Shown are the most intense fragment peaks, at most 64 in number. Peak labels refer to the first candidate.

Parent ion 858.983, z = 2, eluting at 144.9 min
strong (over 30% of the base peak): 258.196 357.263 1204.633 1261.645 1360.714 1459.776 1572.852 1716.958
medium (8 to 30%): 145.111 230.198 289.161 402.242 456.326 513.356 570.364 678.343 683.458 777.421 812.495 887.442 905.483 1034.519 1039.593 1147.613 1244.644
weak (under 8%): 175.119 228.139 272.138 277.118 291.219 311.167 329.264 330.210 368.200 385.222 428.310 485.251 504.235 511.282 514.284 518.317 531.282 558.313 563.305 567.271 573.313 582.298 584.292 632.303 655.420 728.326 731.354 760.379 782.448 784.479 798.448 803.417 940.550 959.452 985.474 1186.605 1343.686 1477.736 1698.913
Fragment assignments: 175.119 (y1) | 230.198 (a1) | 258.196 (b1) | 272.138 (y2-NH3) | 277.118 (int(FE)) | 289.161 (y2) | 329.264 (a2) | 357.263 (b2) | 385.222 (y3-NH3) | 402.242 (y3) | 456.326 (b3) | 513.356 (b4) | 531.282 (y4) | 570.364 (b5) | 678.343 (y5) | 683.458 (b6) | 777.421 (y6) | 812.495 (b7) | 905.483 (y7) | 940.550 (b8) | 1034.519 (y8) | 1147.613 (y9) | 1186.605 (y10-H2O) | 1204.633 (y10) | 1244.644 (y11-NH3) | 1261.645 (y11) | 1343.686 (y12-NH3) | 1360.714 (y12) | 1459.776 (y13) | 1716.958 (parent)
Putative peptide: [+144.1021]-LVVGGIEQVFEINR (high, 99%)
Mods: an iTRAQ 4-plex tag on the N-terminus
Intensity explained: 72%
Bond coverage: 13 of 13
Species: Acidithiobacillus ferrooxidans
Order not shown by the fragments: none

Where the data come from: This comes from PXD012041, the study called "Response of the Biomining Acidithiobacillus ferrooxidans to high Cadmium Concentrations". The sample comes from Acidithiobacillus ferrooxidans ATCC 53993. The sample: strain: ATCC 53993; material: cells; itraq mix: control (114), adapted to 100 mM CdSO4 (115), 60 min shock in 75 mM CdSO4 (116). Cleaved with trypsin. MS instrument: TripleTOF 5600.